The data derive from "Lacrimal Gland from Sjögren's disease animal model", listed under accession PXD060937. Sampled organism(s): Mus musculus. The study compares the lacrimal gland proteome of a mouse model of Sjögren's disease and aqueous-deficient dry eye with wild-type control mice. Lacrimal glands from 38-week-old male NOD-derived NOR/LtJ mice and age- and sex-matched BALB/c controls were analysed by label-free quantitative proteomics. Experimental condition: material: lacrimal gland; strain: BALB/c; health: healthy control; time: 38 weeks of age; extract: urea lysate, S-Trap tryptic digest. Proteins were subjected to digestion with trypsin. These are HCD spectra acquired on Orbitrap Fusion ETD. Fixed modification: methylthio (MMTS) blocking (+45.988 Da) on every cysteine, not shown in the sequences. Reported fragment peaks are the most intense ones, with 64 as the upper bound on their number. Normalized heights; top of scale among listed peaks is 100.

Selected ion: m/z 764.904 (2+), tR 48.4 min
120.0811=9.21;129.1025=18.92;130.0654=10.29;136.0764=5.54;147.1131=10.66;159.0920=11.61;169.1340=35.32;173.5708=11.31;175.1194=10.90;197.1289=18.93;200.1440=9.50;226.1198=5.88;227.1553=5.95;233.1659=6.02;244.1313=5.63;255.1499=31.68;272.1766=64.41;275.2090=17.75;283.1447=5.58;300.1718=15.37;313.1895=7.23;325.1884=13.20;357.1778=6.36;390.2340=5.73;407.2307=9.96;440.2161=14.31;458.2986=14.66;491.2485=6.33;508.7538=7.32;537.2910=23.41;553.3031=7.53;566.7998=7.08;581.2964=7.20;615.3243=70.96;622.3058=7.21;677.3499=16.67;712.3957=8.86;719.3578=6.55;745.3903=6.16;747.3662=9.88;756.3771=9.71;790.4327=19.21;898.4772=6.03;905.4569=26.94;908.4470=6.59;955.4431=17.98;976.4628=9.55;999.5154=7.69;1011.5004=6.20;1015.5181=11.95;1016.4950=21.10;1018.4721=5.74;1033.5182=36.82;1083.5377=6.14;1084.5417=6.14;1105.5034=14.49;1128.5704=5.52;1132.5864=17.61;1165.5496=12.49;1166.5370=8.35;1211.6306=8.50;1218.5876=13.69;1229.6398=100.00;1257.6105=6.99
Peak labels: 147.1131 y1, 275.2090 y2, 390.2340 y3, 677.3499 y6, 790.4327 y7, 905.4569 y8, 1033.5182 y9, 1132.5864 y10, 566.7998 y10^2+, 1229.6398 y11, 615.3243 y11^2+, 300.1718 b2, 129.1025 y1-H2O, 1016.4950 y9-NH3, 508.7538 y9-NH3^2+, 1211.6306 y11-H2O, 272.1766 a2, 169.1340 int PV-CO, 197.1289 int PV, 244.1313 int DK, 325.1884 int PVQ, 357.1778 int QDL, 440.2161 int PVQD, 553.3031 int PVQDL, 159.0920 imm. W
Candidates:
1. WLPVQDLGTEDKK (99%)
Monoisotopic mass: 1527.7933 Da
Share of listed intensity explained: 61%
Protein match: Signal peptidase complex subunit 1 (Spcs1, Q9D958)
Residues: 136-148
Observed mass: 1527.793 Da
Further peaks fit a co-eluting peptide: IAQLEEQLDNETK (2+), giving 313.1895 b3, 491.2485 y4, 719.3578 y6, 976.4628 y8, 1105.5034 y9, 1218.5876 y10